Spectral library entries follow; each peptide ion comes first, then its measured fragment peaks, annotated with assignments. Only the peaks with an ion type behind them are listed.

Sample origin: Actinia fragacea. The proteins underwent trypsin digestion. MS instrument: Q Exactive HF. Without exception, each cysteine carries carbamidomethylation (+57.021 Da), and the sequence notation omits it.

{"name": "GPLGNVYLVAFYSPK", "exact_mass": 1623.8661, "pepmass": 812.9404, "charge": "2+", "mass_to_charge": [120.081, 127.086, 129.102, 130.086, 136.075, 143.118, 147.112, 155.081, 171.112, 244.165, 250.155, 268.165, 285.155, 325.185, 331.197, 422.202, 521.270, 538.296, 641.325, 712.361, 794.413, 907.495, 924.519, 1087.579, 1186.641, 1300.683, 1357.706, 1358.718], "ab": [100, 52, 58, 13, 60, 13, 44, 98, 12, 73, 12, 26, 17, 13, 33, 35, 36, 14, 18, 31, 24, 19, 25, 67, 21, 16, 23, 25], "annotation": ["imm F", "a2", "y1-H2O", "y1-NH3", "imm Y", "LG-CO internal", "y1", "b2", "LG internal", "y2", "b3-H2O", "b3", "LGN internal", "b4", "y3", "b5-NH3", "b6-NH3", "b6", "y5", "y6", "y7-NH3", "y8-NH3", "y8", "y9", "y10", "y11", "y12", "y12 M+1"]}
Certainty: 0.99

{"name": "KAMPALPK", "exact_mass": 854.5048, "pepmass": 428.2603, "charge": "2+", "mass_to_charge": [101.107, 104.053, 129.102, 130.086, 147.112, 183.112, 200.139, 226.154, 244.165, 282.181, 300.137, 525.338, 612.353, 656.377, 727.414], "ab": [7, 13, 89, 20, 38, 9, 5, 14, 100, 10, 5, 19, 10, 12, 12], "annotation": ["a1", "imm M", "y1-H2O", "y1-NH3", "y1", "b2-NH3", "b2", "y2-H2O", "y2", "PAL internal", "AMP internal", "y5", "b6", "y6", "y7"]}
Certainty: 0.99

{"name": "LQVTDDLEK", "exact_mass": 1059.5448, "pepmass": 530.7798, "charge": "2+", "mass_to_charge": [101.071, 102.055, 129.102, 130.086, 147.112, 183.112, 201.123, 214.155, 225.123, 229.118, 231.061, 242.149, 243.133, 258.144, 276.155, 298.138, 316.150, 332.108, 341.217, 360.673, 389.238, 431.176, 445.191, 465.232, 504.265, 619.290, 720.338, 801.393, 819.407, 930.439, 947.462], "ab": [6, 4, 13, 7, 17, 11, 12, 7, 31, 5, 4, 77, 4, 12, 18, 5, 4, 19, 4, 5, 19, 14, 8, 23, 16, 15, 54, 4, 100, 29, 8], "annotation": ["imm Q", "imm E", "y1-H2O", "y1-NH3", "y1", "VT-H2O internal", "VT internal", "a2", "b2-NH3", "DL internal", "DD internal", "b2", "LE internal", "y2-H2O", "y2", "VTD-H2O internal", "VTD internal", "TDD internal", "b3", "y6^2+", "y3", "VTDD internal", "TDDL internal", "y8-H2O^2+", "y4", "y5", "y6", "y7-H2O", "y7", "y8-NH3", "y8"]}
Certainty: 0.99